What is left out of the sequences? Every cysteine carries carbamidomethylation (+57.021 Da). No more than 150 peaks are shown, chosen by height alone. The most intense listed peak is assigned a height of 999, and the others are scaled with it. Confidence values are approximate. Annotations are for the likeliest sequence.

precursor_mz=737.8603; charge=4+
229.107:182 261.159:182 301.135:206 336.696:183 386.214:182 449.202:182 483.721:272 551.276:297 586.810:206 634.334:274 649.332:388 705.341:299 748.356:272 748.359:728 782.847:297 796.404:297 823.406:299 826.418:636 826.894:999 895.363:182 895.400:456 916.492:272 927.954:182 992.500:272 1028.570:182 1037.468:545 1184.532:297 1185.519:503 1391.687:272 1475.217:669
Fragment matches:
| m/z | ion |
|---|---|
| 261.16 | y_2+ +NK |
| 826.42 | y_14++ |
| 551.28 | y_14+++ |
| 748.36 | b_8+ |
| 895.40 | b_9+ +M(+15.99) |
| 483.72 | b_10++ +A |
| 1037.47 | b_11+ +A |
| 1184.53 | b_12+ +F |
| 796.40 | b_16-H2O++ |
Best candidate: RGAFAMGGM(+15.99)AAFIPSKDEEHNNQVLNK, probability 70% / RGAFAM(+15.99)GGMAAFIPSKDEEHNNQVLNK, probability 20%
The site of the modification is ambiguous.
Species: Escherichia coli | Precursor neutral mass: 2947.412 Da

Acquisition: The sample material stems from Escherichia coli. enzyme=trypsin. Source instrument: TripleTOF 5600.